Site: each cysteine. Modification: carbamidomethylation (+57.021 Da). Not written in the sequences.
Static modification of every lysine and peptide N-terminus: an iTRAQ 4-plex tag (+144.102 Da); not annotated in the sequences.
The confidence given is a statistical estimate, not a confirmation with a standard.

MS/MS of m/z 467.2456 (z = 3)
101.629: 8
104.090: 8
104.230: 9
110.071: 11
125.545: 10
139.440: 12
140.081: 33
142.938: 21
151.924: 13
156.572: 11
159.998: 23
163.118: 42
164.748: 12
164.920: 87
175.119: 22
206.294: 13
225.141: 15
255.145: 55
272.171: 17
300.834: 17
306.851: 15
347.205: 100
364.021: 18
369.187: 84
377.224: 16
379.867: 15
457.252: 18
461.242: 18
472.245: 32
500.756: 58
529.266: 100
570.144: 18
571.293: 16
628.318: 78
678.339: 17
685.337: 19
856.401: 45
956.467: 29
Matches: {"GTGR[Dimethyl]GGGGGGGGGAPR": "strong, 85%"}
Modified residues: dimethylation on R4
Monoisotopic mass: 1398.7198 Da
Matched intensity: 42%
Protein match: Serine/arginine-rich splicing factor 1 (Srsf1, Q6PDM2)
Location: 94-109
Order not shown by the fragments: G1-R4
What each peak is:
mz,ion
175.119,y1
255.145,y2-NH3
272.171,y2
457.252,y5
461.242,prec-H2O^3+
472.245,b11^2+
500.756,b12^2+
529.266,b13^2+
571.293,y7
628.318,y8
685.337,y9
856.401,y12

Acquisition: The sample under study is from Mus musculus. Recorded for this sample: material: sperm; itraq mix: Cmtm4 knockout and wild type. Digestion enzyme: trypsin. The experiment used Q Exactive as its mass spectrometer.